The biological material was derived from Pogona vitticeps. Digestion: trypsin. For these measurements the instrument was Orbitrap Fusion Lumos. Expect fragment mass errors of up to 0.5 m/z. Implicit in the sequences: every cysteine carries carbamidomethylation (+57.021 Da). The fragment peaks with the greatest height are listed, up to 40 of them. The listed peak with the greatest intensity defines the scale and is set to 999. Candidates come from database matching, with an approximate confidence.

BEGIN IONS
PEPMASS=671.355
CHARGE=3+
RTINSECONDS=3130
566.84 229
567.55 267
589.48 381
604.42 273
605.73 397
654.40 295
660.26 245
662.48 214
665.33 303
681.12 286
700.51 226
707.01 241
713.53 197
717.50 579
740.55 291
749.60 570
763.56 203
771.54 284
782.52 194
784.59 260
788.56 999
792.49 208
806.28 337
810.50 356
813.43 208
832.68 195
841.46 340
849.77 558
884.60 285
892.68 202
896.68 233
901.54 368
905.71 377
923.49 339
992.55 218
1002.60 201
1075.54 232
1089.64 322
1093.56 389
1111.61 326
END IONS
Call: SDGAALHSAISTIAQNARTK (confidence 99%)
PTMs: none
Molecular formula: C83H142N28O30
Share of listed intensity explained: 59%
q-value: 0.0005
Peak labels:
788.56	y7
717.50	y6
749.60	y14 2+
589.48	y5
905.71	y18 2+
901.54	y8
810.50	b9
841.46	y16 2+
923.49	b10
806.28	y15 2+
1111.61	b12
1089.64	y10
740.55	y14-H2O 2+
681.12	y13 2+
884.60	y8-NH3
771.54	y7-NH3
896.68	y18-H2O 2+
992.55	b11-H2O
792.49	b9-H2O
1002.60	y9
832.68	y16-H2O 2+